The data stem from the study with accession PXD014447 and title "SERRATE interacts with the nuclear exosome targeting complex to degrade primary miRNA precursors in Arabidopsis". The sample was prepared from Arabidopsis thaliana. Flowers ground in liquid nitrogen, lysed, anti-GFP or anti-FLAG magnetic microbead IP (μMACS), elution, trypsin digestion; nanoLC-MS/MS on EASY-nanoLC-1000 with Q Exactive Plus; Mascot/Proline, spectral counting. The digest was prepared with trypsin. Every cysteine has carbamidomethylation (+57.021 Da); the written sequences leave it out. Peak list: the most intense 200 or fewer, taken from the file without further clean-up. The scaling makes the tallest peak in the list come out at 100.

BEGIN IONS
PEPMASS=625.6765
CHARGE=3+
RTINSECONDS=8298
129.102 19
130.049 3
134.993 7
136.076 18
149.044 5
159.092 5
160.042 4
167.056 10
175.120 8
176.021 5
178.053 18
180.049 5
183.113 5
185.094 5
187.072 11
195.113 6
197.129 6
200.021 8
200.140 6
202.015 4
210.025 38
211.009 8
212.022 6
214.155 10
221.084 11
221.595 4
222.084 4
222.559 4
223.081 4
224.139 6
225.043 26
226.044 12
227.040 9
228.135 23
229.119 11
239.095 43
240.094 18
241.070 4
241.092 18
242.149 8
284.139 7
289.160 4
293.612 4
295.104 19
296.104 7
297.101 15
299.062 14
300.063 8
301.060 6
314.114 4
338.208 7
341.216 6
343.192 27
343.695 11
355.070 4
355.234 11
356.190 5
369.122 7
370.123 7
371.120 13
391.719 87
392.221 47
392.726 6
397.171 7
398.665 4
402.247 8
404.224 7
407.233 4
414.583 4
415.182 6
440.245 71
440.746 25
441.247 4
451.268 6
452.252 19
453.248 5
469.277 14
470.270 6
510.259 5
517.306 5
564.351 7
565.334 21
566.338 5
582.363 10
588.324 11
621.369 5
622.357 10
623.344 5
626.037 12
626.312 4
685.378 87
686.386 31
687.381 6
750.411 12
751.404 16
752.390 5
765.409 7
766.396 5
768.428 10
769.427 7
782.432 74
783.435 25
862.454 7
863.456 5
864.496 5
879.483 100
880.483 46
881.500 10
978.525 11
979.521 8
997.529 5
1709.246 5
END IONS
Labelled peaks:
ion	m/z
y7+	879.483
y5+	685.378
y6++	391.719
y6+	782.432
y7++	440.245
y6++ isotope	392.221
y7+ isotope	880.483
y5+ isotope	686.386
y5++	343.192
y7++ isotope	440.746
y6+ isotope	783.435
internal LN	228.135
b5-NH3+	565.334
b4-NH3+	452.252
b7-NH3+	751.404
b4+	469.277
b7-H2O+	750.411
b9-H2O+	978.525
y4+	588.324
internal LD	229.119
y5++ isotope	343.695
b3+	355.234
internal GE	187.072
b5+	582.363
b7+	768.428
a2+	214.155
b8+	881.500
b6-NH3+	622.357
b9-H2O+ isotope	979.521
b2+	242.149
y3+	402.247
y1+	175.120
b7+ isotope	769.427
b3-NH3+	338.208
b5-H2O+	564.351
y7-NH3+	862.454
y6-NH3+	765.409
internal PW	284.139
y6++ 2nd isotope	392.726
b2-H2O+	224.139
internal LLN	341.216
internal GELD	415.182
b4-H2O+	451.268
internal LN-CO	200.140
internal PP	195.113
imm(W)	159.092
y13-NH3++	752.390
y7-NH3+ isotope	863.456
b6-H2O+	621.369
b5-NH3+ isotope	566.338
y2+	289.160
y7++ 2nd isotope	441.247
Ranked matches:
#1 QLLNLGELDPPPWLNR, near certain
Modified residues: none; Formula: C86H135N23O24; Precursor mass error: +1.4 ppm; Explained intensity: 65%; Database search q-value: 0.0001; Measured neutral mass: 1874.008 Da; Residues the ladder does not order: Q1-L2, G6-E7